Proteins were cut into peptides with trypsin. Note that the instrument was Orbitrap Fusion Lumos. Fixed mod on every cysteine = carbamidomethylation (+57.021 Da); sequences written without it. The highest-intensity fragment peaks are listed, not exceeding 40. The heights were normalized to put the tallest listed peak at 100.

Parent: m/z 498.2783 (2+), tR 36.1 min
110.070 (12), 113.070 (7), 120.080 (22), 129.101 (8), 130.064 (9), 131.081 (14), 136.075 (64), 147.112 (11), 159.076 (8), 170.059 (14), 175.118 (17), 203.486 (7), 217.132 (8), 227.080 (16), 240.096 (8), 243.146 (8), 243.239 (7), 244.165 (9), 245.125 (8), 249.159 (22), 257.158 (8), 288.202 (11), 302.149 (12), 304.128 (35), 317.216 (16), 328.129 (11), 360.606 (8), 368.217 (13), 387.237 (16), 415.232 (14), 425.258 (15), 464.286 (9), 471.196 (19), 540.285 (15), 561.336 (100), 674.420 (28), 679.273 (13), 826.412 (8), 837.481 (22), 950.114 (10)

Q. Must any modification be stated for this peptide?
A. No, nothing to report.

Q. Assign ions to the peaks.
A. 120.080 F immonium | 129.101 y1-H2O | 131.081 a2 | 136.075 Y immonium | 147.112 y1 | 159.076 b2 | 217.132 int(PF-CO) | 245.125 int(PF) | 302.149 int(PFG) | 304.128 b3-H2O | 317.216 y3 | 415.232 int(LPFG) | 464.286 y4 | 561.336 y5 | 674.420 y6 | 837.481 y7

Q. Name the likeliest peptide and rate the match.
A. GTYLPFGIK
Probability: 0.99

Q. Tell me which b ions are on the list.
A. b2.

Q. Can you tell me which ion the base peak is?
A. What appears at m/z 561.336 is y5, namely the last 5 residues (PFGIK), charge 1+.

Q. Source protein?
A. Peptidase S41 (Fjoh_3843, A5FD68), residues 219 to 227.

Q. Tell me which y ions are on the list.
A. y1, y3, y4, y5, y6 and y7.